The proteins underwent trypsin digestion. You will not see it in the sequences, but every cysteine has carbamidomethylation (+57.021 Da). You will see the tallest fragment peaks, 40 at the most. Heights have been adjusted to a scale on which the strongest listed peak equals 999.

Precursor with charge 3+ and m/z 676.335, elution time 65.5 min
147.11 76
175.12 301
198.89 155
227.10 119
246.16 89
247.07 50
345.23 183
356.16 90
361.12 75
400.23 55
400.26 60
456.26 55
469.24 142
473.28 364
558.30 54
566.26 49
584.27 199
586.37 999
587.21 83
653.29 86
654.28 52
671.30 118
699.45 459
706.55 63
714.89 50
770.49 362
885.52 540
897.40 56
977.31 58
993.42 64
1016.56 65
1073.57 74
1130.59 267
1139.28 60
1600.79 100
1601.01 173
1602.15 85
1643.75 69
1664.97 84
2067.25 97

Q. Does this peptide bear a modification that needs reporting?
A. No modification to report.

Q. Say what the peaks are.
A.
y1 175.12
y2 246.16
y3 345.23
y4 473.28
y5 586.37
y6 699.45
y7 770.49
y8 885.52
y9 1016.56
y10 1073.57
y11 1130.59
b4 356.16
b5 469.24
b6 584.27
b7 671.30
b9 897.40
y4-NH3 456.26
b6-H2O 566.26
b7-H2O 653.29
b7-NH3 654.28
internal PE 227.10
internal MD 247.07
internal GGMD 361.12
internal PEGGMD 587.21

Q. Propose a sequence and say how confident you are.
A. PSGNLDSPEGGMDALLQVAR
Certainty: confident, 99%

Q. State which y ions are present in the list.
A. y1, y2, y3, y4, y5, y6, y7, y8, y9, y10 and y11.

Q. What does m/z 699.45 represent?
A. m/z 699.45 is assigned as y6, that is, the last 6 residues (LLQVAR), charge 1+.

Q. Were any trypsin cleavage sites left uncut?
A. Zero.

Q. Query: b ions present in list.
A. b4, b5, b6, b7 and b9.